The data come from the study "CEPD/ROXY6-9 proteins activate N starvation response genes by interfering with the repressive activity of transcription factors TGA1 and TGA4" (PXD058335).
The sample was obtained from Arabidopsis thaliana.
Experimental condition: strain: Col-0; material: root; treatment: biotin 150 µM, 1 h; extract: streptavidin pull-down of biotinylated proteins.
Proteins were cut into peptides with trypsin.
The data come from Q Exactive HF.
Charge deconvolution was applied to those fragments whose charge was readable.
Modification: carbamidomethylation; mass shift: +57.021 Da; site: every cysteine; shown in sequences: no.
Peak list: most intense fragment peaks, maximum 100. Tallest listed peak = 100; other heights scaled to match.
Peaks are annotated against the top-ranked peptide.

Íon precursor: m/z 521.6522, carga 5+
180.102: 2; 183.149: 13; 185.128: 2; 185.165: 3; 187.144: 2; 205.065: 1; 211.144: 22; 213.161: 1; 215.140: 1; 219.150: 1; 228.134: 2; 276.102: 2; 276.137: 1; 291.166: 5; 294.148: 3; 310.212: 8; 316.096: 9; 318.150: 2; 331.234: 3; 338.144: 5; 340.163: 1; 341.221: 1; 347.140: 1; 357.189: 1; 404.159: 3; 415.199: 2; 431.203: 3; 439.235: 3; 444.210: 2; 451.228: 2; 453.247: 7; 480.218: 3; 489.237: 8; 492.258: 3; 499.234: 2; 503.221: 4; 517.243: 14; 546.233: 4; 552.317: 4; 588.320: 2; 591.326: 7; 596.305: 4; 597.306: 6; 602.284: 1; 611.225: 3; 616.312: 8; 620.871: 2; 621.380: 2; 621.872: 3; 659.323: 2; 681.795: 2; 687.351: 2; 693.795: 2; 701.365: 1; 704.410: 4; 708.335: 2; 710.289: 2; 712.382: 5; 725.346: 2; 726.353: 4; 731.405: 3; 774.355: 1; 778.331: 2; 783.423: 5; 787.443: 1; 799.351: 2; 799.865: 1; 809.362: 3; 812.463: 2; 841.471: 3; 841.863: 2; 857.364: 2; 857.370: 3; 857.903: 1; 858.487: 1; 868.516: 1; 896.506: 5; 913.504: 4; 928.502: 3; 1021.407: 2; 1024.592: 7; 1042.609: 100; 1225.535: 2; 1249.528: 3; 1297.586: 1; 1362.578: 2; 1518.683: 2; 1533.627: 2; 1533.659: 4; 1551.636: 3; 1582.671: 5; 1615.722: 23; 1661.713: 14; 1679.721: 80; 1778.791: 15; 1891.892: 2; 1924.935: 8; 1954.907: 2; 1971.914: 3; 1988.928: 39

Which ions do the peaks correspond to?
228.134	internal AGV
276.102	internal M(+15.99)GA
276.137	y_2-H2O
294.148	y_2
310.212	internal VPL
318.150	b_3
347.140	internal M(+15.99)GAA
431.203	y_3
453.247	b_6-CH4SO
499.234	b_6-H2O
517.243	b_6
546.233	y_4
552.317	b_7-CH4SO
588.320	a_7
616.312	b_7
659.323	y_5
681.795	y_11^2
725.346	b_21^3
774.355	y_6
1225.535	y_10
1362.578	y_11
1582.671	y_13
1615.722	y_14-CH4SO
1661.713	y_14-H2O
1679.721	y_14
1778.791	y_15
1891.892	y_16
1924.935	y_17-CH4SO
1971.914	y_17-NH3
1988.928	y_17

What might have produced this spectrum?
IM(+15.99)GAAGVPLVPGYHGHEQDIDHM(+15.99)K, 99%

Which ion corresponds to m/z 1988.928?
It is y_17 at m/z 1988.928: the last 17 residues (PLVPGYHGHEQDIDHMK), charge 1+.

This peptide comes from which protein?
Methylcrotonoyl-CoA carboxylase subunit alpha, mitochondrial (MCCA, Q42523), residues 158 to 181 (shared; other genes: 2).